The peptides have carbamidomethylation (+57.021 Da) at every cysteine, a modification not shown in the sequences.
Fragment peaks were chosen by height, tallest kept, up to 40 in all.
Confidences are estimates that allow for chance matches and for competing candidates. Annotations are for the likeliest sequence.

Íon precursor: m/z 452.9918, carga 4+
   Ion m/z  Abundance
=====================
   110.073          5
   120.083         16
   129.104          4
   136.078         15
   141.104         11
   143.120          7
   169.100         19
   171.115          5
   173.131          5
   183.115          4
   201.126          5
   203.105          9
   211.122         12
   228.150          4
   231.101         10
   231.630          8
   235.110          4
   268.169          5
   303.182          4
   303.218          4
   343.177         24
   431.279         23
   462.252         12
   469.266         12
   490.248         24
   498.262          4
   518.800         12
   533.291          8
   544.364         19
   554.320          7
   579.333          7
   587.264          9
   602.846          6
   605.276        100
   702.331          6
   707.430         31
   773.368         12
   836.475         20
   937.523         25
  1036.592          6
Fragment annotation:
| m/z | ion |
|---|---|
| 303.218 | y2 +RK |
| 431.279 | y3 +Q |
| 544.364 | y4 +I |
| 707.430 | y5 +Y |
| 836.475 | y6 +E |
| 937.523 | y7 +T |
| 469.266 | y7 2+ |
| 1036.592 | y8 +V |
| 518.800 | y8 2+ |
| 554.320 | y9 2+ +A |
| 602.846 | y10 2+ +P |
| 228.150 | b2 +AR |
| 343.177 | b3 +D |
| 490.248 | b4 +F |
| 605.276 | b5 +D |
| 702.331 | b6 +P |
| 773.368 | b7 +A |
| 129.104 | y1-H2O |
| 211.122 | b2-NH3 |
| 587.264 | b5-H2O |
| 462.252 | a4 |
| 141.104 | int. PA-CO |
| 143.120 | int. AV-CO |
| 169.100 | int. PA |
| 171.115 | int. AV |
| 173.131 | int. VT-CO |
| 183.115 | int. VT-H2O |
| 201.126 | int. VT |
| 203.105 | int. TE-CO |
| 231.101 | int. TE |
| 268.169 | int. PAV |
| 498.262 | int. PAVTE |
| 120.083 | immonium F |
| 136.078 | immonium Y |
ID: ARDFDPAVTEYIQRK
Confidence in the match: 0.99
Elemental formula: C80H125N23O25 | Error: +9.0 ppm | Explained intensity: 93% | Species: Homo sapiens | Measured neutral mass: 1807.938 Da | Order taken from the database: A1-R2, R14-K15

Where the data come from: Derived from Homo sapiens. Dissociation method: HCD.